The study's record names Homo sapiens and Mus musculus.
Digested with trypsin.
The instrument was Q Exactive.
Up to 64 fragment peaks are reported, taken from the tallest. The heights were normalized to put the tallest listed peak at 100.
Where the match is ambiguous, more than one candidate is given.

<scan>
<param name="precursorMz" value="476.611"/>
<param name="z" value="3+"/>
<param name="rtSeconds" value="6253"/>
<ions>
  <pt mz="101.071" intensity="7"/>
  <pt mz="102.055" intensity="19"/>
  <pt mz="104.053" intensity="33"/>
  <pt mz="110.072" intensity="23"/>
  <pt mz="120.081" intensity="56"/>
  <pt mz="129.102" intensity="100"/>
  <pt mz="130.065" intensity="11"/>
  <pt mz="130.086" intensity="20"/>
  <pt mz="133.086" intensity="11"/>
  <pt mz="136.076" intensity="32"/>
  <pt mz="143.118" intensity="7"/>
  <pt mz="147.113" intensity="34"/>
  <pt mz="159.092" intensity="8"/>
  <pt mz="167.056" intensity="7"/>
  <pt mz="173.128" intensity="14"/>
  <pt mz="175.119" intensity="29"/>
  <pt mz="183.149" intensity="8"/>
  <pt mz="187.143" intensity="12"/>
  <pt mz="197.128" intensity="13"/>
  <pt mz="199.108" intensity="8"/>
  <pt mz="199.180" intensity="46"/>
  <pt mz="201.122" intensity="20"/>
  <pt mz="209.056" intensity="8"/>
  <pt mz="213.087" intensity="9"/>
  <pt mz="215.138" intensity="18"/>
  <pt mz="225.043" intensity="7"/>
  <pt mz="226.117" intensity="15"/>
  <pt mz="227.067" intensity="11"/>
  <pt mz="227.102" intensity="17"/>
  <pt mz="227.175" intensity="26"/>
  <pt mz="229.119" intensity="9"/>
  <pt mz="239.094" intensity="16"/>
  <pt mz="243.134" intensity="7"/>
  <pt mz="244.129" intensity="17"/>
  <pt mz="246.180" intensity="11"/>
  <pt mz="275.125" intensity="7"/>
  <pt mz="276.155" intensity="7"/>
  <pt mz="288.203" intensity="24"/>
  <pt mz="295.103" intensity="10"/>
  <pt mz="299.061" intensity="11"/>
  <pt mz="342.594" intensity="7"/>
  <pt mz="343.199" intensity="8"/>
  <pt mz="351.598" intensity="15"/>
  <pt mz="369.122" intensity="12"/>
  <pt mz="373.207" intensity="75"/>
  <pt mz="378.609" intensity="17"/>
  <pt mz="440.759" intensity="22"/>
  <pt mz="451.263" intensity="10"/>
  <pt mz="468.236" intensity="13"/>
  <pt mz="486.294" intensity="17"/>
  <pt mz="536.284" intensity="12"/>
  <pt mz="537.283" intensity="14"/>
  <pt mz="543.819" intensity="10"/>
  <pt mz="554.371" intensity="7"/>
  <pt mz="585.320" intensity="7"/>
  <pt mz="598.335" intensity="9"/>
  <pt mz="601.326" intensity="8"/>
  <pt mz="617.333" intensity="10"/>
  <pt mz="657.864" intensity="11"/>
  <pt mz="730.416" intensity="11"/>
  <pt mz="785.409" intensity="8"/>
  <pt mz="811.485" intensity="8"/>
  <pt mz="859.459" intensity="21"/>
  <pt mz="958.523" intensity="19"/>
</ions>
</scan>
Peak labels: y1 +K = 147.113; y2 +E = 276.155; y3 +P = 373.207; y4 +L = 486.294; y5 +M = 617.333; y6 +L = 730.416; y7 +E = 859.459; y8 +V = 958.523; y9++ +K = 543.819; y10++ +D = 601.326; y11++ +L = 657.864; b2 +LL = 227.175; b7 = 811.485; y1-H2O = 129.102; y1-NH3 = 130.086; a2 = 199.180; int DKV = 343.199; immonium E = 102.055; immonium M = 104.053
Peptide matches:
1) LLDKVELMLPEK (secure)
Theoretical neutral mass: 1426.8105 Da; Cleavages seen: 11 of 11; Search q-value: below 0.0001; Source protein: Mitochondrial pyruvate carrier 2 (MPC2, O95563); Location: 16-27; Organism: Homo sapiens; Residues whose order the peaks leave open: none